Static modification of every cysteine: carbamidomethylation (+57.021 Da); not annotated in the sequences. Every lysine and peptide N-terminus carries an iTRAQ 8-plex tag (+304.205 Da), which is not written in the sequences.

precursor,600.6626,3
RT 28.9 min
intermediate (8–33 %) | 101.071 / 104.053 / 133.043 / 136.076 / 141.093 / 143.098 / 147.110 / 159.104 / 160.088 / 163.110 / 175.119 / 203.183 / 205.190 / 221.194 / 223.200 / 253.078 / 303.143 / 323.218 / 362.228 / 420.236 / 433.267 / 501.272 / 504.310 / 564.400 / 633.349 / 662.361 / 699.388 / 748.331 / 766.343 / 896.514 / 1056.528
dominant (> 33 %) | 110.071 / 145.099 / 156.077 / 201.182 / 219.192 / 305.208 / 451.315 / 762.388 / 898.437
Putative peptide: QAEEMQSQLK (near certain)
Chemical formula: C62[13C]14H130N20[15N]2O25S
Monoisotopic mass: 1798.9709 Da
Precursor error: -2.7 ppm
Intensity explained: 24%
Cleavages seen: 6 of 9
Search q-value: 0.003
Protein match: Putative ribosome-binding protein 1 isoform X4 (C7M84_002150, A0A3R7N799)
Position in protein: 168-177
Ions assigned: {"451.32": "y1 +K", "564.40": "y2 +L", "433.27": "b1 +Q", "504.31": "b2 +A", "633.35": "b3 +E", "762.39": "b4 +E", "101.07": "immonium Q", "104.05": "immonium M", "305.21": "whole tag"}

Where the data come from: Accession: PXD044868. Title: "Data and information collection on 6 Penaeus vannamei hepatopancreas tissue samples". Sample organism: Penaeus vannamei. Recorded for this sample: material: hepatopancreas; treatment: white spot syndrome virus infection; time: 12 h post infection. Digestion of the proteins employed trypsin. What were the spectra measured on? Q Exactive HF.